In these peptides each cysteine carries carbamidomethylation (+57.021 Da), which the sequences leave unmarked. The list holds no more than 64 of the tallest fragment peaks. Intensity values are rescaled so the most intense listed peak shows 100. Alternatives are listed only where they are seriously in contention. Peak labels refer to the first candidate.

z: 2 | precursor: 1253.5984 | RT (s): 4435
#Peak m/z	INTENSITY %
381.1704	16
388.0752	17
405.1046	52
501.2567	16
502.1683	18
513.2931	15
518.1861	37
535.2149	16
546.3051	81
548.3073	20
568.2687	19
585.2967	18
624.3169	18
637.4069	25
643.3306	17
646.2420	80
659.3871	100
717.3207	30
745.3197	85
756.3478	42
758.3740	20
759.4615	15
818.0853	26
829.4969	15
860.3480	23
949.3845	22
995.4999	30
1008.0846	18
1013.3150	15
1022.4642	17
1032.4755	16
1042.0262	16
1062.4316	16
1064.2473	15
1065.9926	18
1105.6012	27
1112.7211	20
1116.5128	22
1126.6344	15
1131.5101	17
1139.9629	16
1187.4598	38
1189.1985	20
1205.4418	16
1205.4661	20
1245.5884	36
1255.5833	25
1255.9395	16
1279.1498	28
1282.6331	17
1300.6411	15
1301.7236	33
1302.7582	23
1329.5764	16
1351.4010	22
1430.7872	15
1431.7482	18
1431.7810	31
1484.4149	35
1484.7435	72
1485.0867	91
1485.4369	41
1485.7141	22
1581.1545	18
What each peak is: 546.3051 y4, 659.3871 y5, 829.4969 y7, 1105.6012 y9, 1301.7236 y11, 1430.7872 y12, 405.1046 b3, 518.1861 b4, 646.2420 b5, 745.3197 b6, 860.3480 b7, 1205.4661 b10, 1187.4598 b10-H2O, 717.3207 a6
Best match: CDEIQVDSEEPVFEAVINWVK [0.99]
Molecular formula: C111H168N26O38S | Calculated monoisotopic mass: 2505.1734 Da | Error: +3.5 ppm | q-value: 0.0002 | Observed mass: 2505.182 Da | Order not shown by the fragments: C1-E3, S8-E9, P11-V12, F13-E14, A15-V16, N18-K21

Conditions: The sample originates from Homo sapiens. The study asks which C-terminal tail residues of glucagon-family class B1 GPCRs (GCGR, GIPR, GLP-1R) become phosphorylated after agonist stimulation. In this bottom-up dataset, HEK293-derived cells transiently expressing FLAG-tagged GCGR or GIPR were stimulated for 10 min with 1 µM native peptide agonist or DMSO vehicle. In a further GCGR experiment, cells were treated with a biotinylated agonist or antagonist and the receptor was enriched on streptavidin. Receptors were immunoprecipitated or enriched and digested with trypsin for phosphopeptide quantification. For digestion, trypsin was used.